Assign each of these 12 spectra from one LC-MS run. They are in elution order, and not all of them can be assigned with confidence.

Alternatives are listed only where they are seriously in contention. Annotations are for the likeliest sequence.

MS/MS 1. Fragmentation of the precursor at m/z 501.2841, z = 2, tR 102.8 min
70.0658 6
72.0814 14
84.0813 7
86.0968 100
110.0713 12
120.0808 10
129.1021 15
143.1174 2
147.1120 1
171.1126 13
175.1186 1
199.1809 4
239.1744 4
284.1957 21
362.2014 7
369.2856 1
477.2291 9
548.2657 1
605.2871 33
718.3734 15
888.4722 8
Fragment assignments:
147.1120  y1 +K
362.2014  y4 +GTG
477.2291  y5 +N(deam)
548.2657  y6 +A
605.2871  y7 +G
718.3734  y8 +L
888.4722  y10 +GL
171.1126  b2 +IG
284.1957  b3 +L
129.1021  y1-H2O
143.1174  a2
84.0813  imm(K-NH3)
86.0968  imm(L/I)
Rank 1: IGLLGAN(deam)GTGK
Conf.: 99%
Not ruled out: none found
Intensity explained: 82%; Bonds covered: 8 of 10; From protein: ATP-binding protein Uup (uup, Q88L06); Location: 346-356; Precursor neutral mass: 1000.554 Da; Order not fixed by the main ion series: G8-G10

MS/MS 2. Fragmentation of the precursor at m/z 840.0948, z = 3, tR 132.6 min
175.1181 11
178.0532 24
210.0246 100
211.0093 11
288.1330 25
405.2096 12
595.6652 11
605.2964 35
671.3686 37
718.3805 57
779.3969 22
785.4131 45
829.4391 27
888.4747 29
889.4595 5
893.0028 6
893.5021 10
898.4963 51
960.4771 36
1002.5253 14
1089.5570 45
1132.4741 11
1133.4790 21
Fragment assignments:
175.1181  y1 +R
605.2964  y5
718.3805  y6 +I
1002.5253  y9 +NGI
1089.5570  y10 +S
779.3969  y15^2
829.4391  b8
960.4771  b9 +M
Rank 1: TGDNKTVIMPNGSLSNGIITNTNR at M+1
Conf.: 90%
Not ruled out: none found
Intensity explained: 38%; Bonds covered: 7 of 23; From protein: Small-conductance mechanosensitive channel (PP_1353, Q88N63); Location: 156-179; Precursor neutral mass: 2517.263 Da (M+1 peak); Order not fixed by the main ion series: T1-I8, P10-L14, N16-I18, T20-N23

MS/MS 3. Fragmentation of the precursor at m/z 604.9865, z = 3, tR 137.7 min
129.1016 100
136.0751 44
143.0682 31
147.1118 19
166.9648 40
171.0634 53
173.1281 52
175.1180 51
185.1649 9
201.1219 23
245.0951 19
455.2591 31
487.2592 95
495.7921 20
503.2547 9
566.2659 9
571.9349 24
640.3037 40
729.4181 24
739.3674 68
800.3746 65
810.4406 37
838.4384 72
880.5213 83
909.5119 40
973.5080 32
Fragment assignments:
175.1180  y1 +R
503.2547  y4 +EQA
729.4181  y6 +LL
973.5080  y8 +PM(ox)
487.2592  y8^2
640.3037  b5
739.3674  b6 +V
838.4384  b7 +V
909.5119  y8-CH4SO
455.2591  y8-CH4SO^2
810.4406  a7
Rank 1: RPEQEVVPM(ox)LLEQAR at M+2
Conf.: 90%
Not ruled out: none found
Intensity explained: 46%; Bonds covered: 6 of 14; From protein: Bifunctional protein PutA (putA, Q88D80); Location: 99-113; Precursor neutral mass: 1811.938 Da (M+2 peak); Order not fixed by the main ion series: R1-E5, P8-M9, E12-A14

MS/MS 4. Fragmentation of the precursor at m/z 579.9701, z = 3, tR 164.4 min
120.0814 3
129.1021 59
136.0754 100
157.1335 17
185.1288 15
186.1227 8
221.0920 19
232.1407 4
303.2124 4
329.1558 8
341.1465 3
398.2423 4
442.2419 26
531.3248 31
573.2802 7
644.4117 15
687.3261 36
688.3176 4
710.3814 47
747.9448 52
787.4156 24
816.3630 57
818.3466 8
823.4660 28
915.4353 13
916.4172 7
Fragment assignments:
232.1407  y2 +GR
329.1558  y3 +N(-nh3)
442.2419  y4 +I
573.2802  y5 +M
687.3261  y6 +N
816.3630  y7 +E
915.4353  y8 +V
185.1288  b2 +IA
710.3814  b7
823.4660  b8 +I
157.1335  a2
186.1227  int. GK
341.1465  int. PEN
Rank 1: IAGKPENIVENMIN(-nh3)GR
Conf.: 75%
Not ruled out: none found
Precursor neutral mass: 1736.888 Da

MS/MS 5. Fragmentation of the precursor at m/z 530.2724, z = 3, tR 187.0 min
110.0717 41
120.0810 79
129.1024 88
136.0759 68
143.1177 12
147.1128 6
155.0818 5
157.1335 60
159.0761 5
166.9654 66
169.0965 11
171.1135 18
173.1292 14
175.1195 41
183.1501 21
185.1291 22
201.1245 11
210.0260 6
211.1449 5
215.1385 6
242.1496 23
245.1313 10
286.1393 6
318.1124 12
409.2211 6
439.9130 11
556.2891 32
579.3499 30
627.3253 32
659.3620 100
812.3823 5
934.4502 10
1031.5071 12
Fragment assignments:
175.1195  y1 +R
409.2211  y3 +YA
556.2891  y4 +F
627.3253  y5 +A
934.4502  y8 +GSY
1031.5071  y9 +P
185.1291  b2 +AL
242.1496  b3 +G
157.1335  a2
143.1177  int. LG-CO
155.0818  int. PG
169.0965  int. PA
171.1135  int. LG
245.1313  int. FP
120.0810  imm(F)
136.0759  imm(Y)
Rank 1: ALGFPAPGSYAFYAR at M+1
Conf.: 99%
Not ruled out: none found
Intensity explained: 50%; Bonds covered: 8 of 14; From protein: DNA-binding stress protein (dps, Q88NJ7); Location: 72-86; Precursor neutral mass: 1587.795 Da (M+1 peak); Order not fixed by the main ion series: A1-L2, F4-A6, G8-Y10, Y13-A14

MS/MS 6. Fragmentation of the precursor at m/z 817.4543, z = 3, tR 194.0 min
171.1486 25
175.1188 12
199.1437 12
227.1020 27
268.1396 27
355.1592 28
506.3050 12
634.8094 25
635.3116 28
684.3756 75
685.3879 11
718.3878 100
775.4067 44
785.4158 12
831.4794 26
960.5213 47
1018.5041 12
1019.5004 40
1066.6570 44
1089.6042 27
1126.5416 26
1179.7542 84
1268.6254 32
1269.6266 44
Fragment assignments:
175.1188  y1 +R
684.3756  y7
785.4158  y8 +T
1268.6254  y12
634.8094  y12^2
1066.6570  b9
1179.7542  b10 +L
355.1592  int. PEQ
635.3116  y12^2 M+1
1269.6266  y12 M+1
Rank 1: TLNLRIELILPEQETPAQAAAR at M+3
Conf.: 50%
Not ruled out: TLNLRIELILPEQ(deam)ETPAQAAAR at M+2 [10%]
Precursor neutral mass: 2449.341 Da (M+3 peak)

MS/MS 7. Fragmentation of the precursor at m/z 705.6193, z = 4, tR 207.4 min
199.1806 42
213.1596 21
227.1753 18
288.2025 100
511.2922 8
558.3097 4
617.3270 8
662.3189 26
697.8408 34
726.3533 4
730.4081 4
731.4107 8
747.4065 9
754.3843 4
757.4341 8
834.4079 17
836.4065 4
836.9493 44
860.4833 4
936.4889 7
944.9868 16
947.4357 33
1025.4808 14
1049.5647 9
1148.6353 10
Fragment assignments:
288.2025  y2 +IR
726.3533  y6
1025.4808  y9 +ANN
662.3189  y12^2 +GQL
697.8408  y13^2 +A
754.3843  y14^2 +L
936.4889  b9
1049.5647  b10 +I
1148.6353  b11 +V
747.4065  b7-H2O
213.1596  int. VI
Rank 1: LSNTVIHNGIVYLAGQLANNHDADIR at M+1
Conf.: 90%
Not ruled out: none found
Intensity explained: 53%; Bonds covered: 9 of 25; From protein: RidA family protein (PP_4435, Q88EL9); Location: 12-37; Precursor neutral mass: 2818.448 Da (M+1 peak); Order not fixed by the main ion series: L1-G9, G15-L17, A18-N20, H21-D24, I25-R26

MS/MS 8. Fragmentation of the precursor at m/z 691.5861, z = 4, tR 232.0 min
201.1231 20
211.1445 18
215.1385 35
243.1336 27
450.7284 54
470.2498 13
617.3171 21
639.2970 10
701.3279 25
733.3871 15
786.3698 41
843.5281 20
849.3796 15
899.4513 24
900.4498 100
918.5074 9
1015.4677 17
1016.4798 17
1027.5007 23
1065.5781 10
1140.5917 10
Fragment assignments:
470.2498  y4
617.3171  y5 +F
900.4498  y7 +PW
450.7284  y7^2
1015.4677  y8 +D
701.3279  y12^2
201.1231  b2 +TV
786.3698  y6-NH3
211.1445  int. PL
1016.4798  y8 M+1
Rank 1: TVPLYLYGYGAYGESLDPWFSHAR at M+1
Conf.: 90%
Not ruled out: none found
Intensity explained: 62%; Bonds covered: 6 of 23; From protein: Peptidase (PP_4583, Q88E83); Location: 445-468; Precursor neutral mass: 2762.315 Da (M+1 peak); Order not fixed by the main ion series: T1-V2, P3-Y12, G13-L16, P18-W19, S21-R24

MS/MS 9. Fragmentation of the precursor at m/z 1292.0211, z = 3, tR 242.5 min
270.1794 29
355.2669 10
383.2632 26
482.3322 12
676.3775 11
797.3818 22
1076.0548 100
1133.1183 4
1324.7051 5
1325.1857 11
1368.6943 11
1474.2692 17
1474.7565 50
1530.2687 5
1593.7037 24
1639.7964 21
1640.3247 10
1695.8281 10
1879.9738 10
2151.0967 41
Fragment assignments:
2151.0967  y19
1076.0548  y19^2
1324.7051  y24^2
1474.2692  y27^2 +PDS
1695.8281  y31^2
1879.9738  y35^2
270.1794  b3 +IVG
383.2632  b4 +I
482.3322  b5 +V
676.3775  y12-NH3^2
355.2669  a4
Rank 1: IVGIVISDQPDSPSTVLPPDDETQGIADHLINFLKK at M+2
Conf.: 55%
Not ruled out: none found
Precursor neutral mass: 3873.041 Da (M+2 peak)

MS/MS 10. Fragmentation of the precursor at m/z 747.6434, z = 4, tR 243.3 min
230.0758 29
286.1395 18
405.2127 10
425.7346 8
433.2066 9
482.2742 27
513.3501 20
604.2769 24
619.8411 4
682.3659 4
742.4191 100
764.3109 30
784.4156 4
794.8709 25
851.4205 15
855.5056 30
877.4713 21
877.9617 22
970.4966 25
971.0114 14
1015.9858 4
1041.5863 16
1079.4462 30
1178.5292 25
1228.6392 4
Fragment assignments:
513.3501  y4
742.4191  y7 +GGD
855.5056  y8 +L
1041.5863  y9 +W
286.1395  b3 +VAD
433.2066  b4 +F
970.4966  y17-NH3^2
405.2127  a4
230.0758  int. GGD
Rank 1: VADFVAWQIERPADLAYWLGGDLPKR at M+1
Conf.: 55%
Not ruled out: none found
Precursor neutral mass: 2986.544 Da (M+1 peak)

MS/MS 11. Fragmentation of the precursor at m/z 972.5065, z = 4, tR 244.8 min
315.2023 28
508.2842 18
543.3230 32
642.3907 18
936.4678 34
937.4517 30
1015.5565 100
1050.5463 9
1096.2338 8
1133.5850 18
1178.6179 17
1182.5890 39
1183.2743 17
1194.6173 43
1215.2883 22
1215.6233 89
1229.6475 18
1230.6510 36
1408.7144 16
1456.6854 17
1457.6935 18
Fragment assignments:
543.3230  y5
642.3907  y6 +V
1015.5565  y9 +PFE
508.2842  y9^2
1178.6179  y10 +Y
1408.7144  y12 +TE
1215.2883  y30^3
1182.5890  b19^2
1230.6510  b20-NH3^2
1215.6233  y30^3 M+1
Rank 1: LQVM(ox)IFEELVEHKLEQPHFITEYPFEVSPLAR at M+2
Conf.: 60%
Not ruled out: none found
Precursor neutral mass: 3885.997 Da (M+2 peak)

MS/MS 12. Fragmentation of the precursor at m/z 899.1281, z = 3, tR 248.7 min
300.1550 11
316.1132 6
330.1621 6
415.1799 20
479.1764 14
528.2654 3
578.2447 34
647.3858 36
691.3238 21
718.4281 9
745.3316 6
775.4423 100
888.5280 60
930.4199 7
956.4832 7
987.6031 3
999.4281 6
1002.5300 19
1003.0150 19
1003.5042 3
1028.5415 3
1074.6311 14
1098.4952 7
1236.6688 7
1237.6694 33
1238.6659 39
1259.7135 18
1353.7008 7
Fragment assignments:
647.3858  y5
718.4281  y6 +A
775.4423  y7 +G
888.5280  y8 +L
987.6031  y9 +V
1074.6311  y10 +S
1259.7135  y13 +GGA
1002.5300  y20^2
479.1764  b4
578.2447  b5 +V
691.3238  b6 +I
300.1550  int. AEV
316.1132  int. DAE
415.1799  int. DAEV
Rank 1: YDAEVIPGVC(cam)SMLGGASVLGAPLVYR at M+1
Conf.: 90%
Not ruled out: none found
Intensity explained: 71%; Bonds covered: 10 of 25; From protein: Precorrin-2 C(20)-methyltransferase (cobI, Q88DJ8); Location: 129-154; Precursor neutral mass: 2694.362 Da (M+1 peak); Order not fixed by the main ion series: Y1-E4, P7-L13, G14-A16, P22-R26

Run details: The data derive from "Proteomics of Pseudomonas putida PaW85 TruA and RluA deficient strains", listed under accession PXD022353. The sample comes from Pseudomonas putida KT2440. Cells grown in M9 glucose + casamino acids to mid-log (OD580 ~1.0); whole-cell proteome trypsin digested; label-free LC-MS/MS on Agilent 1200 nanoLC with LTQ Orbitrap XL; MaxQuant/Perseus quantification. Experimental condition: strain: PaW85 (KT2440 isogenic); material: whole cells; genotype: rluA deletion; medium: M9 glucose + casamino acids; time: mid-log phase. The peptides come from proteins digested with trypsin. The measurements were made on LTQ Orbitrap XL.